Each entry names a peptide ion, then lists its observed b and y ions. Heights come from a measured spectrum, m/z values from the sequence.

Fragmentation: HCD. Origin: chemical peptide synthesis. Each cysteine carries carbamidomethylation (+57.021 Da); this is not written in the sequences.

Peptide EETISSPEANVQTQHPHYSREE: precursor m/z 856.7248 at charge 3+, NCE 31
259.092, 146 <b2>
360.140, 228 <b3>
433.204, 8 <y3>
459.209, 23 <y7++>
473.224, 38 <b4>
520.236, 75 <y4>
527.739, 8 <y8++>
560.256, 24 <b5>
642.292, 38 <y10++>
647.288, 7 <b6>
683.299, 68 <y5>
706.321, 30 <y11++>
755.855, 43 <y12++>
812.877, 71 <y13++>
820.358, 32 <y6>
848.395, 138 <y14++>
912.917, 59 <y15++>
917.411, 439 <y7>
943.437, 14 <b17++>
944.421, 28 <b9>
961.443, 1000 <y16++>
1004.959, 386 <y17++>
1048.475, 751 <y18++>
1054.470, 103 <y8>
1105.017, 111 <y19++>
1155.541, 98 <y20++>
1182.529, 30 <y9>
1283.576, 54 <y10>
1411.635, 65 <y11>
1510.703, 21 <y12>

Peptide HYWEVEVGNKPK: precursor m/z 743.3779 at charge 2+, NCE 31
147.113, 52 <y1>
244.166, 391 <y2>
301.130, 1000 <b2>
372.261, 64 <y3>
422.685, 7 <b6++>
486.303, 29 <y4>
487.209, 134 <b3>
543.325, 138 <y5>
593.317, 20 <y10++>
616.251, 144 <b4>
642.393, 127 <y6>
670.325, 33 <b11++>
674.848, 91 <y11++>
715.320, 123 <b5>
771.436, 116 <y7>
844.362, 140 <b6>
870.504, 154 <y8>
943.431, 121 <b7>
999.547, 198 <y9>
1114.495, 53 <b9>
1185.626, 685 <y10>
1242.590, 76 <b10>
1348.690, 179 <y11>

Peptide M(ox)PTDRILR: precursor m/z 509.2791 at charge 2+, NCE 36
175.119, 1000 <y1>
245.095, 76 <b2>
279.198, 967 <y4++>
288.203, 170 <y2>
336.711, 101 <y5++>
387.235, 56 <y6++>
401.287, 205 <y3>
435.761, 532 <y7++>
461.170, 52 <b4>
557.388, 115 <y4>
617.271, 17 <b5>
672.415, 15 <y5>
730.355, 22 <b6>
773.463, 45 <y6>
843.439, 70 <b7>
870.516, 20 <y7>

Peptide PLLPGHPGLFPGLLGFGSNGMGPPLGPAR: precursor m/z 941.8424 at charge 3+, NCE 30
175.119, 119 <y1>
211.144, 616 <b2>
324.228, 347 <b3>
343.209, 138 <y3>
354.214, 246 <y7++>
400.230, 457 <y4>
592.335, 264 <b12++>
610.367, 155 <y6>
615.361, 211 <b6>
648.877, 210 <b13++>
679.338, 113 <y14++>
707.420, 559 <y7>
764.441, 1000 <y8>
882.520, 152 <b9>
895.482, 127 <y9>
897.970, 202 <y19++>
952.503, 360 <y10>
965.023, 164 <b20++>
1066.546, 170 <y11>
1153.578, 183 <y12>
1210.600, 391 <y13>
1296.746, 153 <b13>
1414.690, 445 <y15>
1466.852, 151 <b15>

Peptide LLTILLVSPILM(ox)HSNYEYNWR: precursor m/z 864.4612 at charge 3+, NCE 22
175.119, 40 <y1>
227.175, 77 <b2>
328.223, 67 <b3>
441.307, 98 <b4>
554.391, 88 <b5>
869.904, 287 <y13++>
913.420, 1000 <y14++>
962.954, 909 <y15++>
1019.496, 770 <y16++>
1076.038, 662 <y17++>
1132.580, 90 <y18++>
1183.104, 422 <y19++>

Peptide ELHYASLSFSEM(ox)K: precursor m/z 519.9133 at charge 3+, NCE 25
147.113, 31 <y1>
243.134, 12 <b2>
255.615, 43 <y4++>
294.148, 145 <y2>
307.650, 7 <b5++>
329.149, 310 <y5++>
351.166, 34 <b6++>
372.665, 228 <y6++>
380.193, 77 <b3>
407.708, 54 <b7++>
423.191, 101 <y3>
429.207, 46 <y7++>
451.224, 101 <b8++>
472.723, 3 <y8++>
508.242, 230 <y9++>
510.223, 1000 <y4>
524.759, 10 <b9++>
543.256, 63 <b4>
568.275, 9 <b10++>
614.293, 118 <b5>
657.291, 601 <y5>
658.303, 185 <y11++>
701.325, 421 <b6>
744.323, 620 <y6>
814.409, 135 <b7>
857.407, 24 <y7>
901.441, 127 <b8>
944.439, 7 <y8>
1048.510, 4 <b9>
1135.542, 2 <b10>
1264.584, 2 <b11>

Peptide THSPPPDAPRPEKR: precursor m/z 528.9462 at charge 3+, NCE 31
175.119, 79 <y1>
239.114, 578 <b2>
303.214, 117 <y2>
326.146, 222 <b3>
427.254, 331 <y7++>
520.251, 9 <b5>
533.294, 27 <y9++>
581.820, 113 <y10++>
630.346, 943 <y11++>
641.812, 11 <b12++>
673.862, 1000 <y12++>
732.331, 21 <b7>
853.500, 22 <y7>
1065.580, 8 <y9>
1162.633, 9 <y10>

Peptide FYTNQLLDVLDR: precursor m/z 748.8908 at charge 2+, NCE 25
175.119, 130 <y1>
290.146, 193 <y2>
311.139, 546 <b2>
403.230, 320 <y3>
412.187, 226 <b3>
422.250, 7 <y7++>
486.280, 50 <y8++>
502.298, 245 <y4>
526.230, 91 <b4>
543.301, 46 <y9++>
593.825, 307 <y10++>
617.325, 681 <y5>
654.288, 169 <b5>
675.357, 143 <y11++>
730.409, 1000 <y6>
767.372, 158 <b6>
843.493, 802 <y7>
880.456, 77 <b7>
971.552, 326 <y8>
995.483, 52 <b8>
1085.595, 445 <y9>
1094.552, 46 <b9>
1186.643, 906 <y10>
1207.636, 26 <b10>
1322.663, 10 <b11>
1349.706, 33 <y11>

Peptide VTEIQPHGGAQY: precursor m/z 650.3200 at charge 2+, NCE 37
182.081, 534 <y1>
201.123, 750 <b2>
310.140, 146 <y2>
330.166, 434 <b3>
381.177, 33 <y3>
429.199, 7 <y8++>
443.250, 81 <b4>
495.220, 111 <y5>
571.309, 19 <b5>
632.279, 719 <y6>
668.361, 6 <b6>
729.331, 1000 <y7>
805.420, 9 <b7>
857.390, 50 <y8>
862.442, 9 <b8>
919.463, 49 <b9>
970.474, 104 <y9>
990.500, 34 <b10>
1099.517, 82 <y10>
1118.559, 9 <b11>
1200.564, 62 <y11>